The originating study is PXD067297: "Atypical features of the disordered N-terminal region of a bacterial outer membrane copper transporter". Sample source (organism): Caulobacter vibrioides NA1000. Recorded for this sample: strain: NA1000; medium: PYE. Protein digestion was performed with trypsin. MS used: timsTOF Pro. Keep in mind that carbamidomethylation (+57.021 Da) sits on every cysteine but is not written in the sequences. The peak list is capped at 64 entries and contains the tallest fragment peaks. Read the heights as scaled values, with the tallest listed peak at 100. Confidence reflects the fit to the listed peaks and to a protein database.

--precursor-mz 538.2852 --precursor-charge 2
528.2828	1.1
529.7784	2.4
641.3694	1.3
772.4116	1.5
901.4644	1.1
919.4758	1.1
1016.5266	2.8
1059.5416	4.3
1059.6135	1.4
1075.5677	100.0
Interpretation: RATAQLMER [90%]
Modified residues: none; Chemical formula: C43H78N16O14S; Monoisotopic mass: 1074.5604 Da; Cleavages seen: 5 of 8; Source protein: Transcription elongation factor GreB (greB, A0A0H3C8P2); Organism: Caulobacter vibrioides; Measured neutral mass: 1074.556 Da; Order taken from the database: A2-Q5
Explained peaks: 1075.57 (parent+); 529.78 (parent-NH3++); 772.41 (b7+); 641.37 (b6+); 901.46 (b8+); 919.48 (y8+); 528.28 (b5+)